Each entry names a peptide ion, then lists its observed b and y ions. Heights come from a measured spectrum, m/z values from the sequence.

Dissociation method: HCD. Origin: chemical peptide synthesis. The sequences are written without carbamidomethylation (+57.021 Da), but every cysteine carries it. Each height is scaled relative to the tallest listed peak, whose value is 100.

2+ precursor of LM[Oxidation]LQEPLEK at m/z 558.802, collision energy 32
147.113  11 y1
261.127  46 b2
276.155  10 y2
372.200  1 y6 2+
374.211  8 b3
389.239  3 y3
428.742  2 y7 2+
486.292  62 y4
502.260  11 y8 2+
502.269  11 b4
615.335  19 y5
631.312  4 b5
728.365  1 b6
743.393  25 y6
841.449  1 b7
856.477  100 y7
970.491  1 b8
1003.513  10 y8

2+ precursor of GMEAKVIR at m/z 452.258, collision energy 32
175.119  35 y1
189.069  54 b2
258.187  6 y4 2+
288.203  23 y2
293.705  15 y5 2+
318.112  28 b3
358.227  15 y6 2+
387.271  54 y3
389.149  4 b4
423.747  22 y7 2+
515.366  56 y4
517.244  1 b5
586.404  97 y5
616.312  4 b6
715.446  100 y6
729.396  1 b7
846.487  1 y7

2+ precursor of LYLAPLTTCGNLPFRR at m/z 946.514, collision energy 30
175.119  49 y1
277.155  100 b2
390.239  49 b3
558.329  13 b5
716.380  85 y12 2+
751.898  32 y13 2+
808.440  38 y14 2+
1414.740  39 b13
1431.753  16 y12

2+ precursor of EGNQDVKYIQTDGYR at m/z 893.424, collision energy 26
175.119  9 y1
301.114  6 b3
395.204  100 y3
510.231  9 y4
544.200  32 b5
611.278  19 y5
621.828  18 y10 2+
643.268  20 b6
739.337  51 y6
743.370  16 y12 2+
771.363  9 b7
800.392  18 y13 2+
828.902  44 y14 2+
852.421  48 y7
934.427  22 b8
1015.484  84 y8
1047.510  21 b9
1143.579  75 y9
1175.569  10 b10
1242.648  44 y10
1357.675  17 y11
1391.644  34 b12

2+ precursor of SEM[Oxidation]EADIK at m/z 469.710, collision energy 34
147.113  87 y1
217.082  49 b2
260.197  100 y2
375.224  8 y3
446.261  25 y4
575.304  48 y5
722.339  47 y6

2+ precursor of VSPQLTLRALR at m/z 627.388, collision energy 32
175.119  57 y1
187.108  71 b2
288.203  8 y2
359.240  5 y3
525.303  5 b5
534.338  100 y9 2+
577.854  36 y10 2+
729.473  6 y6
842.557  4 y7
1067.668  5 y9
1079.657  20 b10

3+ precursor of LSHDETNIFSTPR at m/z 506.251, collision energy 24
175.119  3 y1
201.123  4 b2
272.172  7 y2
304.164  12 y5 2+
338.182  1 b3
342.153  1 b6 2+
360.706  1 y6 2+
373.219  16 y3
399.175  11 b7 2+
453.209  1 b4
455.717  11 b8 2+
460.251  100 y4
529.251  3 b9 2+
572.767  2 b10 2+
582.252  4 b5
607.320  85 y5
623.291  4 b11 2+
658.815  7 y11 2+
683.299  5 b6
702.331  8 y12 2+
720.404  7 y6
797.342  66 b7
910.427  37 b8

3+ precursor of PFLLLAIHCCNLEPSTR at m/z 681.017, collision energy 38
175.119  52 y1
230.629  16 y4 2+
245.128  100 b2
276.167  9 y2
358.213  34 b3
363.199  36 y3
460.251  77 y4
589.294  9 y5
637.274  46 y10 2+
693.816  10 y11 2+
702.378  11 y6
785.877  12 y13 2+
816.421  13 y7
842.419  14 y14 2+
976.452  25 y8
1136.482  40 y9
1273.541  30 y10
1457.662  22 y12

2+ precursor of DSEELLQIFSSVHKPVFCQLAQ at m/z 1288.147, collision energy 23
147.076  2 y1
331.198  2 y3
459.256  5 y4
461.151  6 b4
574.235  16 b5
619.287  8 y5
687.320  17 b6
766.355  10 y6
815.378  17 b7
928.462  28 b8
944.991  9 y16 2+
962.476  35 y8
1001.533  10 y17 2+
1058.075  8 y18 2+
1059.022  3 b18 2+
1075.531  11 b9
1090.571  13 y9
1122.596  5 y19 2+
1123.052  17 b19 2+
1162.563  7 b10
1179.594  47 b20 2+
1187.117  4 y20 2+
1215.112  100 b21 2+
1227.630  12 y10
1230.633  15 y21 2+
1326.699  3 y11
1413.731  3 y12
1485.722  3 b13
1500.763  3 y13